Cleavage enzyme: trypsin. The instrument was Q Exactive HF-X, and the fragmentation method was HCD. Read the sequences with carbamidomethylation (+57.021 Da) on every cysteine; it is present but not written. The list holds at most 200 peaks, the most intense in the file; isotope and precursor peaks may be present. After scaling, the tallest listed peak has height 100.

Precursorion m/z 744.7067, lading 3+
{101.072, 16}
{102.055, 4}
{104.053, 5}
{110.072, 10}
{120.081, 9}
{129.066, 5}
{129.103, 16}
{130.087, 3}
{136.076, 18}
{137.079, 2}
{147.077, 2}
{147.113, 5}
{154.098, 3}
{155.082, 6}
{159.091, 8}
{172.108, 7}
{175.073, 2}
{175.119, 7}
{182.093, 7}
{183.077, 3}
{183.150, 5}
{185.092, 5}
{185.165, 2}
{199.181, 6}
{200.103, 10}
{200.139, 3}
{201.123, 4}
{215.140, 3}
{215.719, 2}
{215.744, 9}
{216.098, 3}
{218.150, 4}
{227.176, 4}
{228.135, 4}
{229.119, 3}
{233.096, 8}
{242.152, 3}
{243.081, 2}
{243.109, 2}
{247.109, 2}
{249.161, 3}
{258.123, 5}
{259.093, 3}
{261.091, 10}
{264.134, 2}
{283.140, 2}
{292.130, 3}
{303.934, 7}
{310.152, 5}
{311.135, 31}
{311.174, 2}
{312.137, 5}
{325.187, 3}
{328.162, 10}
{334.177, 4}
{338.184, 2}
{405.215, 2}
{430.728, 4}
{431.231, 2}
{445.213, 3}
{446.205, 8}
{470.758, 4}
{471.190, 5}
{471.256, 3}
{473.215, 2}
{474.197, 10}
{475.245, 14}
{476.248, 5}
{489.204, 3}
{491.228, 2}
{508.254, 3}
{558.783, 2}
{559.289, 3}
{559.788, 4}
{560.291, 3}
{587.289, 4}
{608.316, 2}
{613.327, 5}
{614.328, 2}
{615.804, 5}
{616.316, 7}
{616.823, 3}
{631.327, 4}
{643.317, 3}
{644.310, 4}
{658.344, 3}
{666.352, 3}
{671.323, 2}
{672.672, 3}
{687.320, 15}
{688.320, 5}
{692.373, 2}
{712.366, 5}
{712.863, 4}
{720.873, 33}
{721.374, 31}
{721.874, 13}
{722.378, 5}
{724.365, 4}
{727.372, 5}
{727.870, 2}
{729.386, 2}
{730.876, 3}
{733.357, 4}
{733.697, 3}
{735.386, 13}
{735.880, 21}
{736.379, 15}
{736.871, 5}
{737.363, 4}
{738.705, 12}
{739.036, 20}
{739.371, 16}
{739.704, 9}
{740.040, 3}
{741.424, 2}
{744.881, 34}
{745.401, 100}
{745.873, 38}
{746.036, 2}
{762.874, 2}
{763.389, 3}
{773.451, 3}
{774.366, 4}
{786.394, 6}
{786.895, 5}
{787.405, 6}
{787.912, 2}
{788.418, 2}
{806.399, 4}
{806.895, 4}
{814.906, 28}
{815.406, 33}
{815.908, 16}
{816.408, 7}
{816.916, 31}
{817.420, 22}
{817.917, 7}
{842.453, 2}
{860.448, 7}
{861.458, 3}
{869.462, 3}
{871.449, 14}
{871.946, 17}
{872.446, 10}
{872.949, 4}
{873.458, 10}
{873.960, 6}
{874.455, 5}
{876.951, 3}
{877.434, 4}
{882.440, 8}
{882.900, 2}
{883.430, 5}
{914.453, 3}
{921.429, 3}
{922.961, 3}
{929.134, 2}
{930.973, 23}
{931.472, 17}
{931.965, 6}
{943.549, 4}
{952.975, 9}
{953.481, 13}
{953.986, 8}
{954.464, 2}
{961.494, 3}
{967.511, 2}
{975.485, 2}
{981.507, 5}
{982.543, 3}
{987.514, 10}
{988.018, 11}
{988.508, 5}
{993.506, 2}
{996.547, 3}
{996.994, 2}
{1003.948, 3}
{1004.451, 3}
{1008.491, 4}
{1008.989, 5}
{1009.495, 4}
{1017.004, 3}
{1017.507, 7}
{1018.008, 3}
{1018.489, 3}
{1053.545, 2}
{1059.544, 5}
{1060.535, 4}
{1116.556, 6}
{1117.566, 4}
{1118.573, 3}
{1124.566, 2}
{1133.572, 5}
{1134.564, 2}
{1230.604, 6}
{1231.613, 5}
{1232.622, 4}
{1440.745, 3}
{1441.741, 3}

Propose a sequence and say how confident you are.
QAQYLGMPINGPFKPDHYR
Probability correct: 99%

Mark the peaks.
101.072 a1+ | 104.053 imm. M | 110.072 imm. H | 120.081 imm. F | 136.076 imm. Y | 137.079 imm. Y 13C | 155.082 GP internal | 172.108 a2+ | 175.119 y1+ | 182.093 b2-H2O+ | 183.077 b2-NH3+ | 200.103 b2+ | 200.139 IN-CO internal | 228.135 IN internal | 264.134 QY-CO internal | 292.130 QY internal | 310.152 b3-H2O+ | 311.135 b3-NH3+ | 312.137 b3-NH3+ 13C | 325.187 PIN internal | 328.162 b3+ | 334.177 YLG internal | 338.184 y2+ | 405.215 QYL internal | 473.215 b4-H2O+ | 474.197 b4-NH3+ | 475.245 y3+ | 476.248 AQYL internal | 491.228 b4+ | 558.783 y9++ | 559.289 y9++ 13C | 559.788 y9++ 13C2 | 560.291 y9++ 13C3 | 587.289 b5-NH3+ | 615.804 y10++ | 643.317 b6-H2O+ | 644.310 b6-NH3+ | 687.320 y5+ | 688.320 y5+ 13C | 712.366 y12-NH3++ | 712.863 y12-NH3++ 13C | 720.873 y12++ | 721.374 y12++ 13C | 721.874 y12++ 13C2 | 722.378 y12++ 13C3 | 738.705 parent-H2O+++ | 739.036 parent-NH3+++ | 739.371 parent-NH3+++ 13C | 739.704 parent-NH3+++ 13C2 | 740.040 parent-NH3+++ 13C3 | 774.366 b7-H2O+ | 786.394 y13++ | 786.895 y13++ 13C | 806.399 y14-NH3++ | 806.895 y14-NH3++ 13C | 814.906 y14++ | 815.406 y6+ | 816.408 y6+ 13C | 871.449 y15++ | 871.946 y15++ 13C | 872.446 y15++ 13C2 | 872.949 y15++ 13C3 | 952.975 y16++ | 953.481 y16++ 13C | 953.986 y16++ 13C2 | 1008.491 y17-NH3++ | 1008.989 y17-NH3++ 13C | 1009.495 y17-NH3++ 13C2 | 1017.004 y17++ | 1017.507 y17++ 13C | 1018.008 y17++ 13C2 | 1059.544 y8+ | 1116.556 b10+ | 1117.566 b10+ 13C | 1230.604 y10+ | 1231.613 y10+ 13C | 1232.622 y10+ 13C2 | 1440.745 y12+ | 1441.741 y12+ 13C
Probably mixed in: EQLHVSAVEMFAK (2+), giving 147.113 y1+ | 218.150 y2+ | 508.254 b4+ | 882.440 y8+ | 981.507 y9+ | 993.506 b9+ | 1118.573 y10+